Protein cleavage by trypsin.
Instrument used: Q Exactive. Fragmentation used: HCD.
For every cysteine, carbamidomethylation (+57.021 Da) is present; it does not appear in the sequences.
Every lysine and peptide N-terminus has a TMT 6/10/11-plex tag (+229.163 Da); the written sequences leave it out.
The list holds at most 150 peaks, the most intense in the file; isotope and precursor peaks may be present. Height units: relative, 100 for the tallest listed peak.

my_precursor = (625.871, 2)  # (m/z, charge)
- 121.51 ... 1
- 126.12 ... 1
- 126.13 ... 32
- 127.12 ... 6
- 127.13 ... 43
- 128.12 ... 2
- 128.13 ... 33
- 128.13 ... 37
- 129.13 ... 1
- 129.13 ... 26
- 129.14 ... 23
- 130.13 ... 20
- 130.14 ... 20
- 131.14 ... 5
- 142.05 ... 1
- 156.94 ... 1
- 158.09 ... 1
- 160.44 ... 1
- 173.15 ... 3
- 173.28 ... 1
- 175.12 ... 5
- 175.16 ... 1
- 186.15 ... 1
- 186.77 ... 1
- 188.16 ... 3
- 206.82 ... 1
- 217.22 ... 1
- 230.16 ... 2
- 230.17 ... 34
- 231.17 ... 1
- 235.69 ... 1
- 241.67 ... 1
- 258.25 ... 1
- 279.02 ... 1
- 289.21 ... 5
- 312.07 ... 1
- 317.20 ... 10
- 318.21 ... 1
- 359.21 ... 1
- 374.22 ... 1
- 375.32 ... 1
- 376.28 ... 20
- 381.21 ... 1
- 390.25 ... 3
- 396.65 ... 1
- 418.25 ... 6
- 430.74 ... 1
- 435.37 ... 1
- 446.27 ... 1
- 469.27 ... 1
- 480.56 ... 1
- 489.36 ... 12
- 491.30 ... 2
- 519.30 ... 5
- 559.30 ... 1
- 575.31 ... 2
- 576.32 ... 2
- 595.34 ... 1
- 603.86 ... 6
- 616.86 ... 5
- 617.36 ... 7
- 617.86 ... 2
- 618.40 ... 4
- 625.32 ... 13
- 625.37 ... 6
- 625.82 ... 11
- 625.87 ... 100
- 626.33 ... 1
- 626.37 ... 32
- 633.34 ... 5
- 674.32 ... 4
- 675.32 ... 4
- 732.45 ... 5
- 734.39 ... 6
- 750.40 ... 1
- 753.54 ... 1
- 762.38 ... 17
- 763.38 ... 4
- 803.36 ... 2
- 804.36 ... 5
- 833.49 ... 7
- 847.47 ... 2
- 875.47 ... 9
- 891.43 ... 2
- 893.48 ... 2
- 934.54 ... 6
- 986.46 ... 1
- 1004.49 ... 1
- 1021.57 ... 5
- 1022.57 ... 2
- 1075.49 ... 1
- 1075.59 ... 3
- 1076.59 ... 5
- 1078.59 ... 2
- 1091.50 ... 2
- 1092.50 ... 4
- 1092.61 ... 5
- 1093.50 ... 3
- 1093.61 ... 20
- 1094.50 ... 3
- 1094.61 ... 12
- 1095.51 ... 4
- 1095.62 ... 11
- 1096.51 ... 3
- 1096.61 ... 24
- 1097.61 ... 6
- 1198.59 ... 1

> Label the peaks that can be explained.
376.28: y1, 489.36: y2, 618.40: y3, 732.45: y4, 833.49: y5, 934.54: y6, 317.20: b1, 418.25: b2, 519.30: b3, 633.34: b4, 762.38: b5, 875.47: b6, 289.21: a1, 390.25: a2, 491.30: a3, 734.39: a5, 847.47: a6, 616.86: prec-H2O 2+, 617.36: prec-NH3 2+, 625.87: prec 2+, 230.17: cleaved tag, 126.12: reporter, 126.13: reporter, 127.12: reporter, 127.13: reporter, 128.12: reporter, 128.13: reporter, 128.13: reporter, 129.13: reporter, 129.13: reporter, 129.14: reporter, 130.13: reporter, 130.14: reporter, 131.14: reporter, 231.17: cleaved tag M+1, 318.21: b1 M+1, 617.86: prec-NH3 2+ M+1, 626.37: prec 2+ M+1, 763.38: b5 M+1

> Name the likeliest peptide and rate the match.
- STTNELK - 99%
Likely also present: EAEDELSAR (2+, m/z 624.82): 175.12: y1, 446.27: y4, 575.31: y5, 674.32: b4, 803.36: b5